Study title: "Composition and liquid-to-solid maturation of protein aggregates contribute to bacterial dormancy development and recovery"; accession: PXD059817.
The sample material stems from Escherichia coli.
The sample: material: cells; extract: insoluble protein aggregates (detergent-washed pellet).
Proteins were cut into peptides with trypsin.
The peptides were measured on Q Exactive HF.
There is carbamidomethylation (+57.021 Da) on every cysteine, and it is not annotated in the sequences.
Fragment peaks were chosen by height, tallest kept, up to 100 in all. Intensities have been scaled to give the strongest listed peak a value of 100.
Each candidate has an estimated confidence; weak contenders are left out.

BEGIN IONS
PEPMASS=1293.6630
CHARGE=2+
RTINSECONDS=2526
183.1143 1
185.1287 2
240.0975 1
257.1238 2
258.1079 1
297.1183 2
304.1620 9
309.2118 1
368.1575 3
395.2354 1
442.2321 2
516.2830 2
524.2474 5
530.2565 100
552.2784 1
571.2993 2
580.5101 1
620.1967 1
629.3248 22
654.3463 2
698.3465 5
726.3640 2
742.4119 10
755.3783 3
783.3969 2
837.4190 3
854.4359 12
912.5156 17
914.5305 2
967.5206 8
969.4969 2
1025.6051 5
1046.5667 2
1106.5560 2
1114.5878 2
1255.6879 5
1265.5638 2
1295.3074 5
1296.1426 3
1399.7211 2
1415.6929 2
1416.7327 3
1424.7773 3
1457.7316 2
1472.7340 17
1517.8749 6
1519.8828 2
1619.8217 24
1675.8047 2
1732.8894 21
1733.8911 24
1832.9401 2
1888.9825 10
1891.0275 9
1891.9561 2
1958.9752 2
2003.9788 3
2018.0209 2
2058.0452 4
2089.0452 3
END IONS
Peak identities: [(304.1620, "y2+"), (530.2565, "y4+"), (629.3248, "y5+"), (742.4119, "y6+"), (912.5156, "y8+"), (1025.6051, "y9+"), (1255.6879, "y11+"), (1472.7340, "y13+"), (1619.8217, "y14+"), (1732.8894, "y15+"), (1888.9825, "y17+"), (185.1287, "b2+"), (442.2321, "b4+"), (698.3465, "b7+"), (854.4359, "b9+"), (967.5206, "b10+"), (1114.5878, "b11+"), (552.2784, "b6-H2O+"), (837.4190, "b9-NH3+"), (240.0975, "internal-EQ-H2O"), (257.1238, "internal-QGA"), (258.1079, "internal-EQ"), (1733.8911, "y15+ isotope")]
Candidates, best first:
  LAEQGAQGVIFGCTEIGLLVPEER, 0.99
Mods: only the fixed ones
Matched intensity: 76%
Cleavages seen: 13 of 23